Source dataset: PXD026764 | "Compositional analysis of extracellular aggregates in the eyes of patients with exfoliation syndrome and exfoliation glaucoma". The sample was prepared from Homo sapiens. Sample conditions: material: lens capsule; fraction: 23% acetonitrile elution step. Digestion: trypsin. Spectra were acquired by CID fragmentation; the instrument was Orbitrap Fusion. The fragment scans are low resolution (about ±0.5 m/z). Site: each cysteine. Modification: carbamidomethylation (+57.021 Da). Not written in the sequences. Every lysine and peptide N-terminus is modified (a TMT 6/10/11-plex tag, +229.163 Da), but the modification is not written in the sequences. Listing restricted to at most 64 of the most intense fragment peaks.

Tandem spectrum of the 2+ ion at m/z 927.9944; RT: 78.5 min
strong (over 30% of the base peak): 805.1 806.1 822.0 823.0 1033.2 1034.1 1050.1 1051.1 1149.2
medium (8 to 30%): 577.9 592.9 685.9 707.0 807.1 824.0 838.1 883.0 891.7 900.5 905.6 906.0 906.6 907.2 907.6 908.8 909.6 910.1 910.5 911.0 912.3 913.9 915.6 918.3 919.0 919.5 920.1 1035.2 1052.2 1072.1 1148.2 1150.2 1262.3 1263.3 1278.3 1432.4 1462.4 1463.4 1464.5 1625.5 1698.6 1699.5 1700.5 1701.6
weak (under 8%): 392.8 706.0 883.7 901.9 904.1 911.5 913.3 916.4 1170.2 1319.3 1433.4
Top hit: YGQEDIDVIGLTFR
Est. probability: 99%
Also possible: -
PTMs: only the fixed ones | Elemental formula: C81[13C]4H132N19[15N]O26 | Precursor error: +0.9 ppm | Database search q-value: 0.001 | Species: Homo sapiens | Order taken from the database: G2-Q3, I6-D7, T12-R14
Assigned peaks:
m/z 392.8: b1
m/z 577.9: b3
m/z 592.9: y5
m/z 706.0: y6
m/z 707.0: b4
m/z 805.1: y7
m/z 806.1: y7 isotope
m/z 822.0: b5
m/z 823.0: b5 isotope
m/z 907.2: a6
m/z 1033.2: y9
m/z 1050.1: b7
m/z 1051.1: b7 isotope
m/z 1148.2: y10
m/z 1149.2: b8
m/z 1150.2: b8 isotope
m/z 1262.3: b9
m/z 1263.3: b9 isotope
m/z 1319.3: b10
m/z 1432.4: b11
m/z 1433.4: b11 isotope
m/z 1462.4: y13
m/z 1463.4: y13 isotope